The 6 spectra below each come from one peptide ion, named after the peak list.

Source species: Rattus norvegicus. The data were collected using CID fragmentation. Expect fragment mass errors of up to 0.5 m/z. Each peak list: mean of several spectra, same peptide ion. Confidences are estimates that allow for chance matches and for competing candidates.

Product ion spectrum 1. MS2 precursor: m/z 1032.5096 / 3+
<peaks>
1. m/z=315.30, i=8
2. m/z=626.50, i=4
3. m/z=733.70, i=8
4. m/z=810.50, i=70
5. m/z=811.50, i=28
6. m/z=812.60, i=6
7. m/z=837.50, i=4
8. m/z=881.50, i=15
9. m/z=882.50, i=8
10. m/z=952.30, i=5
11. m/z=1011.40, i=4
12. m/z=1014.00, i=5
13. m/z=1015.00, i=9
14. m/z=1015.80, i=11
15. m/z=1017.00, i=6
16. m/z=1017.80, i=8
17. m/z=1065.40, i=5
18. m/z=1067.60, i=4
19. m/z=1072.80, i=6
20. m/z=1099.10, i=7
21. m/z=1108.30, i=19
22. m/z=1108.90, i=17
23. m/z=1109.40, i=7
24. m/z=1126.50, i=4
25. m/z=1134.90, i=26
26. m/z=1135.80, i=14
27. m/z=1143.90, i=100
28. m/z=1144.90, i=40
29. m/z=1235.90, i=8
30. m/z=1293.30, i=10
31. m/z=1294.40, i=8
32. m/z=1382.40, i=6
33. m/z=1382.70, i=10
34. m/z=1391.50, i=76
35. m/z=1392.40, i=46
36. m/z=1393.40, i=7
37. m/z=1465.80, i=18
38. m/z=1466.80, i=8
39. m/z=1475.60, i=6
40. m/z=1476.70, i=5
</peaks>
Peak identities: b23++ (1143.90), b28++ (1391.50), y8 (810.50), y8 iso1 (811.50), b23-H2O++ (1134.90), b22++ (1108.30), y9 (881.50), b26++ (1293.30), b20++ (1015.00), y9 iso1 (882.50), b25++ (1235.90), y3 (315.30), b22-H2O++ (1099.10), b30++ (1475.60), b28-H2O++ (1382.40), b8 (952.30), a7 (837.50), y11 (1067.60)
Call: C[Carbamidomethyl]FYLGHSSPTPGVEALGAALDAAPSDPVPAK
Certainty: fairly confident, 90%

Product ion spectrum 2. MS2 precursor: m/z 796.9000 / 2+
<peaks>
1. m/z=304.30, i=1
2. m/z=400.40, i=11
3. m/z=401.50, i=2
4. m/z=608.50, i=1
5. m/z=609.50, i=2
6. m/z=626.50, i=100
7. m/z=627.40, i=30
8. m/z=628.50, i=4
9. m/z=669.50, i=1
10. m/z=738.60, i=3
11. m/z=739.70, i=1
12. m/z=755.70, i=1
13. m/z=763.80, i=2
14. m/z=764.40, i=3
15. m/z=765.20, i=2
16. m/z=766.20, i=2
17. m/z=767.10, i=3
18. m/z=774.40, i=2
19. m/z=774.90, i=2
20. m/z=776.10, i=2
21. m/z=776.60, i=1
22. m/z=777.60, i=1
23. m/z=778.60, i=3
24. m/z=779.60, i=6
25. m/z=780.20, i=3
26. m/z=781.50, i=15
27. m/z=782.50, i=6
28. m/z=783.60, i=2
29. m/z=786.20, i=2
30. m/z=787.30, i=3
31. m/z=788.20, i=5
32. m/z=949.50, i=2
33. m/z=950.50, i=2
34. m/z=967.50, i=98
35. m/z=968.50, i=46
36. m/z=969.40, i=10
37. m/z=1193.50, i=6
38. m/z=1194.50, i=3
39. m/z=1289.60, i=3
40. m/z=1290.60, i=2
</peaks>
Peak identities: y5 (626.50), b8 (967.50), b8 iso1 (968.50), y5 iso1 (627.40), b6 (781.50), y3 (400.40), b6 iso1 (782.50), b10 (1193.50), prec-H2O++ (788.20), y11 (1289.60), b10 iso1 (1194.50), b6-NH3 (764.40), y5-NH3 (609.50), b8-NH3 (950.50), y3 iso1 (401.50), b8-H2O (949.50), y11 iso1 (1290.60), b2 (304.30)
Call: FRPHQDADPEKPR
Certainty: fairly confident, 90%

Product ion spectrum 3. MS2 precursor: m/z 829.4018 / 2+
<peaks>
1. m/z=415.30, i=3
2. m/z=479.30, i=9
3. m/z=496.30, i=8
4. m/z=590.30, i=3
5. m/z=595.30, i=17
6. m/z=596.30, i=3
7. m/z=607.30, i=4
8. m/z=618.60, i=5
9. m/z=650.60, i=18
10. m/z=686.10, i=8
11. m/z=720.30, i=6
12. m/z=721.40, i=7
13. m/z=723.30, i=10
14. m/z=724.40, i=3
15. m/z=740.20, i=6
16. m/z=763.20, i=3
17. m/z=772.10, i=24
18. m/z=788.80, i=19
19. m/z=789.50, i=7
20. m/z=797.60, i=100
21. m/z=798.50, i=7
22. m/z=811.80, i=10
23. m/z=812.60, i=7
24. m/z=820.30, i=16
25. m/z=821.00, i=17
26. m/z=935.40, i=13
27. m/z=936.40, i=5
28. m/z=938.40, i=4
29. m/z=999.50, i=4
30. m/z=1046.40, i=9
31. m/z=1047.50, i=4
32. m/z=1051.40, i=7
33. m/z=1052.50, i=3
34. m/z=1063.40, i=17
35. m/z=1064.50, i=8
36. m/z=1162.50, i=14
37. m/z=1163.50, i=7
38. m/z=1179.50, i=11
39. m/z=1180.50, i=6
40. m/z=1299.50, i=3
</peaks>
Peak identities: y14++ (772.10), y11++ (650.60), y9 (1063.40), b6 (595.30), prec-H2O++ (820.30), y10 (1162.50), y8 (935.40), b11 (1179.50), b7 (723.30), y4 (479.30), y9-NH3 (1046.40), y12++ (686.10), b5 (496.30), y9 iso1 (1064.50), b10 (1051.40), y10 iso1 (1163.50), y13++ (721.40), b11 iso1 (1180.50), y6 (720.30), y8 iso1 (936.40), b9 (938.40), y9-NH3 iso1 (1047.50), y5 (607.30), y11 (1299.50), b7 iso1 (724.40), b6 iso1 (596.30), b10 iso1 (1052.50)
Call: DTAAHVQSQLQGM[Oxidation]QK
Certainty: confident, 99%

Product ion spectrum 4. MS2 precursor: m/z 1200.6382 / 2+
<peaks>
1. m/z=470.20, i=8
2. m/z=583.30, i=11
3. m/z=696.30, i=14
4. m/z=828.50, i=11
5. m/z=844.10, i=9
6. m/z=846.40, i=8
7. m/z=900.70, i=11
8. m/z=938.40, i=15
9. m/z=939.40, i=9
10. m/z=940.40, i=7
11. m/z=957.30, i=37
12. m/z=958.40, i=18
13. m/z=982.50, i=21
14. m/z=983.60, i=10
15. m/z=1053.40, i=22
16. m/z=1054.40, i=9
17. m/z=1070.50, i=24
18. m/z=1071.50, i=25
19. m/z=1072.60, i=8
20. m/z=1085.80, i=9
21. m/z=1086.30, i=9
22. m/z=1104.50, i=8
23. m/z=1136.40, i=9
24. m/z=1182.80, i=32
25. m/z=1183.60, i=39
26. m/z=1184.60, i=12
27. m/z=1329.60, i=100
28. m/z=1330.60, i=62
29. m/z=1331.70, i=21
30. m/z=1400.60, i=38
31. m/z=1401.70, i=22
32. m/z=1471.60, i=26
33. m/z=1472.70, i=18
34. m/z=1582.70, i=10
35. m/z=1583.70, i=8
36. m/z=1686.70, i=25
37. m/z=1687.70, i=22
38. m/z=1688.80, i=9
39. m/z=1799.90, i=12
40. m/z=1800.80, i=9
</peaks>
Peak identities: y11 (1329.60), y11 iso1 (1330.60), y12 (1400.60), y17++ or y8-H2O (957.30), y13 (1471.60), b11 (1071.50), y15 (1686.70), b11-H2O (1053.40), y12 iso1 (1401.70), y15 iso1 (1687.70), b10-H2O (982.50), y13 iso1 (1472.70), b7-H2O (696.30), y16 (1799.90), b6-H2O (583.30), y16++ (900.70), y14-NH3 (1582.70), b10-H2O iso1 (983.60), y16 iso1 (1800.80), y15++ (844.10), y20++ (1085.80), y7 (846.40), y14-NH3 iso1 (1583.70), y9 (1104.50), b5-H2O (470.20), b11 iso1 (1072.60)
Call: ETSGIILSQAAPKEEC[Carbamidomethyl]ALEIIK
Certainty: fairly confident, 90%

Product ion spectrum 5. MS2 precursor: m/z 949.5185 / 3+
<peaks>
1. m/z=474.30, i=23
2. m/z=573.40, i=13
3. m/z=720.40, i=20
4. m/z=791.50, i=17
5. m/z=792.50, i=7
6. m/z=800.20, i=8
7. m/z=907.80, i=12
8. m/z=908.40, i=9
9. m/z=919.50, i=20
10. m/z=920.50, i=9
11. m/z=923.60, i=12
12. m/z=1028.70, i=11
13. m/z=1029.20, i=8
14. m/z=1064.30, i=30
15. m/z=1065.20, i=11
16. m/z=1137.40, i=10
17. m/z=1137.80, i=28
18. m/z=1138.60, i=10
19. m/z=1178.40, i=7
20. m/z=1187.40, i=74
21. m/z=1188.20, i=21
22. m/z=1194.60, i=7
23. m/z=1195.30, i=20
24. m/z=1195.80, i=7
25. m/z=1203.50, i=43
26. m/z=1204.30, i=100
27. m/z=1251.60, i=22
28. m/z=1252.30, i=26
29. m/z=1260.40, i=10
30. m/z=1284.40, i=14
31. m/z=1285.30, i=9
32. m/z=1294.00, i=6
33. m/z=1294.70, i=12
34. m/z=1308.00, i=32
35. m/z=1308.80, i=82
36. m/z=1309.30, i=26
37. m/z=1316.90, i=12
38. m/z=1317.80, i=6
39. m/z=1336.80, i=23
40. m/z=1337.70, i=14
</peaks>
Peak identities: b24++ (1187.40), y24++ (1203.50), b26++ or y26-H2O++ (1308.00), b22++ (1064.30), b23++ (1137.80), y4 (474.30), b27++ (1336.80), y8 (919.50), y6 (720.40), y7 (791.50), y5 (573.40), y26++ (1316.90), b21++ (1028.70), y25++ (1260.40), b19++ (908.40), y8 iso1 (920.50), b17++ (800.20), y24-H2O++ (1194.60), b24-H2O++ (1178.40), y7 iso1 (792.50)
Call: DVLLPGLALAAAHAGDLDTLQAFVELGR
Certainty: fairly confident, 90%

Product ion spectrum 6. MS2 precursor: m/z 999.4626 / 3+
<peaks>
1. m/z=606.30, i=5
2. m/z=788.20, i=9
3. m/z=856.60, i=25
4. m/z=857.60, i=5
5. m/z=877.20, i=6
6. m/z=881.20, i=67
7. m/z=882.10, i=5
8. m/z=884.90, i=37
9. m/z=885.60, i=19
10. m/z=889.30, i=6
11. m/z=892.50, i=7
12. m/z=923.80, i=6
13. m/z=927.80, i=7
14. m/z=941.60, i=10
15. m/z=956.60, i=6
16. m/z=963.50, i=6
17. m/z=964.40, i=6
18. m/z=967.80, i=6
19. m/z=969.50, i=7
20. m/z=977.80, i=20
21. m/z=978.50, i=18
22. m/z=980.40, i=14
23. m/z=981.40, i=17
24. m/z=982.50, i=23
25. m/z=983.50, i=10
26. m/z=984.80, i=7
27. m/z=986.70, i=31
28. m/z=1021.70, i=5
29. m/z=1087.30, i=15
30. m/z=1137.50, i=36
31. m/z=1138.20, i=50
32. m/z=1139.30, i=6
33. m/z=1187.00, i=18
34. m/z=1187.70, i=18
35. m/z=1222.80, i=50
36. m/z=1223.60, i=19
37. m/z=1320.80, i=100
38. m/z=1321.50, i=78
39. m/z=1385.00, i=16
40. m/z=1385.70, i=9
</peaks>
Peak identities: y25++ (1320.80), y25+++ (881.20), y23++ (1222.80), y17++ (884.90), y21++ (1137.50), y16++ (856.60), y22++ (1187.00), y27++ (1385.00), y20++ (1087.30), y18++ (941.60), y7 (788.20), y8 (889.30), y28+++ (956.60), y19++ (1021.70), b7-H2O (606.30)
Call: EVGAPVAVTMC[Carbamidomethyl]IGPEGDMHGVTPGEC[Carbamidomethyl]AVR
Certainty: fairly confident, 90%